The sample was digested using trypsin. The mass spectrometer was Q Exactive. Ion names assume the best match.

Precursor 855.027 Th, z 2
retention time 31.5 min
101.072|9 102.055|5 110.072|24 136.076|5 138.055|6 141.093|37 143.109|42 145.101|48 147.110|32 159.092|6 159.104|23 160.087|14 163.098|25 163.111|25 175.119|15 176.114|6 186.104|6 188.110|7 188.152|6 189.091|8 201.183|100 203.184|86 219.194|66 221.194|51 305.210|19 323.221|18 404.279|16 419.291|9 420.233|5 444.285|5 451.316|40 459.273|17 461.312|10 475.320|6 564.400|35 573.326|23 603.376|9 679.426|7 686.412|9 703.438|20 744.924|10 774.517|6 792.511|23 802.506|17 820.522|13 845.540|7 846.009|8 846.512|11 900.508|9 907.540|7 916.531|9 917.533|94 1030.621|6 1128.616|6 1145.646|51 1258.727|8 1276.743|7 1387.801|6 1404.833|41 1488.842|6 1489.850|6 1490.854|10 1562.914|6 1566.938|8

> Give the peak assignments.
102.055 imm(E), 305.210 tag ion, 451.316 y1, 459.273 b5^2, 461.312 b1, 564.400 y2, 573.326 b7^2, 679.426 y3, 686.412 b3-NH3, 703.438 b3, 774.517 a4, 792.511 y4, 802.506 b4, 846.009 p-H2O^2, 846.512 p-NH3^2, 900.508 b5-NH3, 907.540 y5, 917.533 b5, 1030.621 b6, 1128.616 b7-NH3, 1145.646 b7, 1258.727 b8

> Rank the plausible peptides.
(+304.21)-RLEVDIDIK(+304.21)
Reliability: 99%

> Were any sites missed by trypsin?
Yes, 1; the enzyme did not cut after R1.

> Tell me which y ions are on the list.
y1, y2, y3, y4 and y5.

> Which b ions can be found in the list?
b1, b3, b4, b5, b6, b7 and b8.